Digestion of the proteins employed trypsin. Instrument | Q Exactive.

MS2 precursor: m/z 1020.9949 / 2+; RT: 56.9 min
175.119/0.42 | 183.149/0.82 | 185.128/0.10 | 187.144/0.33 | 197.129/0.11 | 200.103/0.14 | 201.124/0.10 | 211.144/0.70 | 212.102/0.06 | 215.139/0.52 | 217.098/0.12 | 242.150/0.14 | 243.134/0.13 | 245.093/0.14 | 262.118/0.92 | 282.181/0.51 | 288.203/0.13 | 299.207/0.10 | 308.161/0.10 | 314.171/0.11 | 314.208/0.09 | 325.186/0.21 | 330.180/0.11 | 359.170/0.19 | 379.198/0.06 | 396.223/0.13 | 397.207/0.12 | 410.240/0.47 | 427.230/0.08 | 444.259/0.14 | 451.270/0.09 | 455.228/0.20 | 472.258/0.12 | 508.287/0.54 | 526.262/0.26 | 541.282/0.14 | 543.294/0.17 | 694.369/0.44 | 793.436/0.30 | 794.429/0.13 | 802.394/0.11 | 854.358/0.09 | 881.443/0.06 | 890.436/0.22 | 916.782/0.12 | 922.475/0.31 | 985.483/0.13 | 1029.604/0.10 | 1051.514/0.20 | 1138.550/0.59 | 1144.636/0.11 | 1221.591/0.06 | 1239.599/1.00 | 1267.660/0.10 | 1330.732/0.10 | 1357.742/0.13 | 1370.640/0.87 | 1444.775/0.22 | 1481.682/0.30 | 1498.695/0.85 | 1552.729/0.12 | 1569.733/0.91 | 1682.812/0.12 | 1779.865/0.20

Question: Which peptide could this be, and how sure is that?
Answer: FNPLAQMTSEEVWGYIR, near certain

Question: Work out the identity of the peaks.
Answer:
y1: 175.119
internal-PL-CO: 183.149
internal-LA: 185.128
internal-AQ: 200.103
internal-PL: 211.144
internal-NP: 212.102
b2-NH3: 245.093
b2: 262.118
internal-PLA: 282.181
y2: 288.203
internal-NPL: 325.186
b3: 359.170
internal-NPLA: 396.223
internal-PLAQ: 410.240
a4: 444.259
y3: 451.270
b4-NH3: 455.228
b4: 472.258
y4: 508.287
y8++: 526.262
internal-PLAQM: 541.282
b5: 543.294
y5: 694.369
y6: 793.436
b7: 802.394
y15-H2O++: 881.443
y15++: 890.436
y7: 922.475
y8: 1051.514
y9: 1138.550
y10-H2O: 1221.591
y10: 1239.599
y11: 1370.640
y12-NH3: 1481.682
y12: 1498.695
y13-NH3: 1552.729
y13: 1569.733
y14: 1682.812
y15: 1779.865

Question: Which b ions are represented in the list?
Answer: b2, b3, b4, b5 and b7.

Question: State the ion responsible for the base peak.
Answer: The ion y10 accounts for m/z 1239.599: the last 10 residues (TSEEVWGYIR), charge 1+.

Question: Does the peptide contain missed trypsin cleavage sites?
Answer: No site was missed.

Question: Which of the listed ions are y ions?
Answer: y1, y2, y3, y4, y5, y6, y7, y8, y9, y10, y11, y12, y13, y14 and y15.